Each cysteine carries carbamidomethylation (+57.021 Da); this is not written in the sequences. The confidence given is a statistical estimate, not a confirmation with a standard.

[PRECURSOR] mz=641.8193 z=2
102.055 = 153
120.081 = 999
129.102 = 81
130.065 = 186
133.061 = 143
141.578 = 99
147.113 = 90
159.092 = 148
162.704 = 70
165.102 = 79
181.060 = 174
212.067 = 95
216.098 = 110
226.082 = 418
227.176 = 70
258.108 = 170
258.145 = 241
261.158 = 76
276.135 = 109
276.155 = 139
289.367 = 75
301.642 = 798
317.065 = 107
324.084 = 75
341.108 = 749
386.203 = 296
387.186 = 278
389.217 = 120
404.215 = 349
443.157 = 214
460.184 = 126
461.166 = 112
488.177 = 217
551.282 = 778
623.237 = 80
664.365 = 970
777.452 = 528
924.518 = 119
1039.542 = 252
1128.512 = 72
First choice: ENDFLLFQEK
Estimated probability: 99%
Close rivals: -
PTMs: none; Theoretical neutral mass: 1281.6241 Da; Error: -0.1 ppm; Share of listed intensity explained: 73%; Cleavages seen: 8 of 9; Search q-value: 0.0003; Source protein: Pentraxin family member (LOC108699321, A0A1L8FBB8); Protein positions: 77-86; Protein's organism: Xenopus laevis; Order not shown by the fragments: E1-N2
Ions assigned:
102.055 = 153 a1
120.081 = 999 imm F
129.102 = 81 y1-H2O
130.065 = 186 none
133.061 = 143 none
141.578 = 99 none
147.113 = 90 y1
159.092 = 148 none
162.704 = 70 none
165.102 = 79 none
181.060 = 174 none
212.067 = 95 none
216.098 = 110 a2
226.082 = 418 b2-H2O
227.176 = 70 internal-LL
258.108 = 170 internal-QE
258.145 = 241 y2-H2O
261.158 = 76 internal-FL
276.135 = 109 internal-FQ
276.155 = 139 y2
289.367 = 75 none
301.642 = 798 none
317.065 = 107 none
324.084 = 75 none
341.108 = 749 b3-H2O
386.203 = 296 y3-H2O
387.186 = 278 y3-NH3
389.217 = 120 internal-LFQ
404.215 = 349 y3
443.157 = 214 none
460.184 = 126 none
461.166 = 112 none
488.177 = 217 b4-H2O
551.282 = 778 y4
623.237 = 80 none
664.365 = 970 y5
777.452 = 528 y6
924.518 = 119 y7
1039.542 = 252 y8
1128.512 = 72 none

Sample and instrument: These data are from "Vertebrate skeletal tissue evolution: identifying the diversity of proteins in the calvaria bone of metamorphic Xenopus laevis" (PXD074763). This sample is of Xenopus laevis origin. Conditions of this sample: material: calvaria bone (frontoparietal); time: stage NF60 (metamorphic tadpole). Enzyme used for proteolysis: trypsin. Data were collected on Q Exactive HF-X. Multiply charged fragments may be listed at their singly charged m/z, since the data were charge-deconvoluted.